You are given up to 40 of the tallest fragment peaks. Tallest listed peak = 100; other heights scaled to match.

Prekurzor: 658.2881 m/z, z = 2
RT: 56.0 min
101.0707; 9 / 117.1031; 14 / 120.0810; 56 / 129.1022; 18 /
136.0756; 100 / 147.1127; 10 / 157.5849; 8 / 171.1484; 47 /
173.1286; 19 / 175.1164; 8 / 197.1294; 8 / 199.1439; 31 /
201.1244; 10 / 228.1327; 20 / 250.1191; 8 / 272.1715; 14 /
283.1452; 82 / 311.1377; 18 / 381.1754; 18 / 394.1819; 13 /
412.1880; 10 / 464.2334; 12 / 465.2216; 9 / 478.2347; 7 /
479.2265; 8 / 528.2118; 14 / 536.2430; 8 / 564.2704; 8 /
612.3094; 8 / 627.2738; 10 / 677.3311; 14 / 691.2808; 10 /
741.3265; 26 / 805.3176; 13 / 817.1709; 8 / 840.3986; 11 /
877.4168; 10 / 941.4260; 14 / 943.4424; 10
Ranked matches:
#1 YFTVNYM[Oxidation]M[Oxidation]SK, 99%
Modifications: oxidation on M7 and oxidation on M8 | Molecular formula: C59H86N12O18S2 | Precursor error: -0.6 ppm | Explained intensity: 56% | Backbone bonds with an ion: 7 of 9 | From protein: Tyrosine--tRNA ligase (tyrS, Q04I74)
Marked peaks: 120.0810 [Imm-F], 129.1022 [y1-H2O], 136.0756 [Imm-Y], 147.1127 [y1], 173.1286 [int TV-CO], 201.1244 [int TV], 283.1452 [a2], 311.1377 [b2], 381.1754 [y3], 394.1819 [b3-H2O], 412.1880 [b3], 528.2118 [y4], 627.2738 [y5-CH4SO], 691.2808 [y5], 805.3176 [y6]

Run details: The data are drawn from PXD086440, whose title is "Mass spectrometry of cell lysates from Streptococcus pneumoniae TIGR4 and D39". Species in the dataset: Streptococcus pneumoniae TIGR4 and Streptococcus pneumoniae D39. For digestion, trypsin was used. Spectra were acquired on Q Exactive HF.